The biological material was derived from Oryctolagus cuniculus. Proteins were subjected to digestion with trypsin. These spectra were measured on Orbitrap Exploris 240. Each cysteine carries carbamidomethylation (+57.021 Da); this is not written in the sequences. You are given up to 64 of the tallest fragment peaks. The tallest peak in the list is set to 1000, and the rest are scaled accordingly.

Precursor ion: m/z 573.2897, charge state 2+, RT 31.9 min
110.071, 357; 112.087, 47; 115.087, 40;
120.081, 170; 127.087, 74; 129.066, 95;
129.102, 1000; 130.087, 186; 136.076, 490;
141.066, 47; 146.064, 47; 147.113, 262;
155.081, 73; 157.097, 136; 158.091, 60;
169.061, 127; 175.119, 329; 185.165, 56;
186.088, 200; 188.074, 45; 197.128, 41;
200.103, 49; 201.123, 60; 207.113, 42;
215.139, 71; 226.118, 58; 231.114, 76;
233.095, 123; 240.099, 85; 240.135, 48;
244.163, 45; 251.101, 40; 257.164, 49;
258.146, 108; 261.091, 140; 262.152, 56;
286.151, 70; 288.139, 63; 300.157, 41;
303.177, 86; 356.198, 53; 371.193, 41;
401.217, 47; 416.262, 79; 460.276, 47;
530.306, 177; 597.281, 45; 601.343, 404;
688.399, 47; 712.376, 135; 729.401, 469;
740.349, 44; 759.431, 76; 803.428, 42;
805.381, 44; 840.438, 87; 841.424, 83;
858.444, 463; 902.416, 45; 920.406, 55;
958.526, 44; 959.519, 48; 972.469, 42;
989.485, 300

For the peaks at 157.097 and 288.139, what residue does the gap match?
It works out to 131.042, which fits methionine (M) (residue mass 131.040).

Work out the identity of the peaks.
[(175.12, "y1"), (303.18, "y2"), (416.26, "y3"), (530.31, "y4"), (601.34, "y5"), (729.40, "y6"), (858.44, "y7"), (989.49, "y8"), (157.10, "b2"), (288.14, "b3"), (158.09, "y1-NH3"), (286.15, "y2-NH3"), (712.38, "y6-NH3"), (840.44, "y7-H2O"), (841.42, "y7-NH3"), (129.10, "a2"), (186.09, "int. AN"), (200.10, "int. QA"), (233.10, "int. ME-CO"), (261.09, "int. ME"), (112.09, "imm R-NH3")]

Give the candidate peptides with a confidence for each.
1. GVMEQANLQR (99%)